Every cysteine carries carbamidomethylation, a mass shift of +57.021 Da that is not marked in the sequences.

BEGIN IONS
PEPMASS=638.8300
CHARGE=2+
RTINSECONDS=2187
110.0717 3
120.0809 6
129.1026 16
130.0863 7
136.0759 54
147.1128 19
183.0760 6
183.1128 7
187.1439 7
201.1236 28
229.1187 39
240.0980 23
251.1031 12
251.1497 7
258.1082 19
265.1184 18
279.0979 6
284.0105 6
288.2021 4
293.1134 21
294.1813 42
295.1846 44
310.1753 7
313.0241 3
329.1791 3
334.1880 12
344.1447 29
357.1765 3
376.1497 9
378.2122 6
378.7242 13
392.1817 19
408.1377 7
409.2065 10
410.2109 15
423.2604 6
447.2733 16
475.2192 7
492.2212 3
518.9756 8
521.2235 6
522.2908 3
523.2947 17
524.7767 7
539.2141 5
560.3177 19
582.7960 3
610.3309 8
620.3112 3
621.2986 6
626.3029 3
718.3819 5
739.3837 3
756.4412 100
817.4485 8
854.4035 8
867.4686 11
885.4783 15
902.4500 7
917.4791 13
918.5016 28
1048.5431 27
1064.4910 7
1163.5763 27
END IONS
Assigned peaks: 147.1128 -> y1 +K, 310.1753 -> y2 +Y, 423.2604 -> y3 +L, 560.3177 -> y4 +H, 756.4412 -> y6 +PV, 378.7242 -> y6²⁺, 885.4783 -> y7 +E, 1048.5431 -> y8 +Y, 524.7767 -> y8²⁺, 1163.5763 -> y9 +D, 229.1187 -> b2 +ID, 392.1817 -> b3 +Y, 521.2235 -> b4 +E, 854.4035 -> b7 +PVH, 129.1026 -> y1-H2O, 130.0863 -> y1-NH3, 867.4686 -> y7-H2O, 201.1236 -> a2, 251.1031 -> int. DY-CO, 251.1497 -> int. HL, 265.1184 -> int. YE-CO, 279.0979 -> int. DY, 293.1134 -> int. YE, 334.1880 -> int. PVH, 408.1377 -> int. DYE, 447.2733 -> int. PVHL, 610.3309 -> int. PVHLY, 110.0717 -> imm H, 136.0759 -> imm Y
Putative peptide: IDYEPVHLYK
Probability: 0.99
Could also be: -
Calculated mass: 1275.6499 Da | Precursor mass error: -3.5 ppm | Protein match: 5'-nucleotidase domain-containing protein 3 (NT5DC3, Q86UY8) | Position in protein: 239-248 | Protein's organism: Homo sapiens | Neutral mass: 1275.645 Da

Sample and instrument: The sample originates from Homo sapiens. Peptides were fragmented with HCD.